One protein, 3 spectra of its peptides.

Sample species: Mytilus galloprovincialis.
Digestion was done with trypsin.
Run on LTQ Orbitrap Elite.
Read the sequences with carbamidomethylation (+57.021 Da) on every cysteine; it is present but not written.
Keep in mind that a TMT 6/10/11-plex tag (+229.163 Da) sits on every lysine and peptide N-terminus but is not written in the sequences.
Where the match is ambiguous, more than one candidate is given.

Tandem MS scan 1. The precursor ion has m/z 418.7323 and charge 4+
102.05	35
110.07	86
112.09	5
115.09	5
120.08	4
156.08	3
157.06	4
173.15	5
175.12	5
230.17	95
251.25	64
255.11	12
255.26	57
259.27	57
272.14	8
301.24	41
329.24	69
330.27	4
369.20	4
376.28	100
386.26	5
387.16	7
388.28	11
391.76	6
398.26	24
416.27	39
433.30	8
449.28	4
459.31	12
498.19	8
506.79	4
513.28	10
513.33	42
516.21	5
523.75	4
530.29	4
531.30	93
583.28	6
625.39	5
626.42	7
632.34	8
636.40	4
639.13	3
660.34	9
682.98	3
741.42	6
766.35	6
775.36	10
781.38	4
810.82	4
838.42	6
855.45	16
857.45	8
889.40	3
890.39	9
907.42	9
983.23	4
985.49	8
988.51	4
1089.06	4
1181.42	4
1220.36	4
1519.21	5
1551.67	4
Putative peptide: VSDEDDRIHK
Match probability: 99%
Runners-up: nothing close
Marked peaks: imm(E) 102.05, imm(H) 110.07, imm(R-NH3) 112.09, intact tag 230.17, int. DR 272.14, a1 301.24, b1 329.24, y1 376.28, int. DDR 387.16, a2 388.28, y4 2+ 391.76, b2-H2O 398.26, b2 416.27, y5 2+ 449.28, y6 2+ 506.79, b3-H2O 513.28, y2 513.33, int. EDDR 516.21, b7 2+ 523.75, b3 531.30, y3 626.42, a4 632.34, b4 660.34, b5 775.36, b6 890.39

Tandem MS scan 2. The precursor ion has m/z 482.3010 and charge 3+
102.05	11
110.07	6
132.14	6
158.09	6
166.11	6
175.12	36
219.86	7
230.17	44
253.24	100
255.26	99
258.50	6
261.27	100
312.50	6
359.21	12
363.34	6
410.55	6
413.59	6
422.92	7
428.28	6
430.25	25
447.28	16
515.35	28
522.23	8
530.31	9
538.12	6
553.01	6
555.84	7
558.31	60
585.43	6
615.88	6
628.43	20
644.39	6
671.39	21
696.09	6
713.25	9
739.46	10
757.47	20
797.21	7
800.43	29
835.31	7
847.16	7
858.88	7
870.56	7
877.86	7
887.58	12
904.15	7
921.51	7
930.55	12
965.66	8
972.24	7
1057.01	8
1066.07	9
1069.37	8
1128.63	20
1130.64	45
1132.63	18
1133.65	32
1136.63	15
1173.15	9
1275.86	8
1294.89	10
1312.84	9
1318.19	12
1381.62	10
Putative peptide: EAQIELKR
Match probability: 99%
Runners-up: nothing close
Marked peaks: imm(E) 102.05, y1-NH3 158.09, y1 175.12, intact tag 230.17, b1 359.21, b2 430.25, y2-NH3 515.35, a3 530.31, b3 558.31, y3-NH3 628.43, b4 671.39, y4-NH3 757.47, b5 800.43, y5-NH3 870.56, y5 887.58

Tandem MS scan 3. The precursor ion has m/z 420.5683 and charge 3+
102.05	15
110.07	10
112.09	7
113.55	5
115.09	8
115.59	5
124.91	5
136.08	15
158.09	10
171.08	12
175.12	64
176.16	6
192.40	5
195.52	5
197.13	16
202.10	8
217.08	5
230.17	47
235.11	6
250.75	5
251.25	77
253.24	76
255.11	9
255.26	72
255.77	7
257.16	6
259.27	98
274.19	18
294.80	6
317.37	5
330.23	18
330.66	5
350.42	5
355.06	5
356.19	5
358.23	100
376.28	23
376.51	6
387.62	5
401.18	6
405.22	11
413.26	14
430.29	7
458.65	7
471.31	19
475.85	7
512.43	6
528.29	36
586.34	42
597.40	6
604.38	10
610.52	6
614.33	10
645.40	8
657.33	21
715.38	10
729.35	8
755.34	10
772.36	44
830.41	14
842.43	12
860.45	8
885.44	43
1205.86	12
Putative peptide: QIDEDRVR
Match probability: 99%
Runners-up: nothing close
Marked peaks: imm(E) 102.05, imm(R-NH3) 112.09, y1-NH3 158.09, y1 175.12, intact tag 230.17, y2-NH3 257.16, y2 274.19, a1 330.23, b1 358.23, int. EDR 401.18, y3-NH3 413.26, y3 430.29, b2 471.31, y4-NH3 528.29, b3 586.34, y5-NH3 657.33, b4 715.38, y6-NH3 772.36, b5 830.41, y7-NH3 885.44

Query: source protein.
Trichohyalin-plectin-homology domain-containing protein (MGAL_10B032297, A0A8B6CA14).

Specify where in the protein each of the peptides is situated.
QIDEDRVR (57-64), EAQIELKR (160-167), VSDEDDRIHK (336-345).

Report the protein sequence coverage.
Sequence coverage is 5% (26 of 552 residues).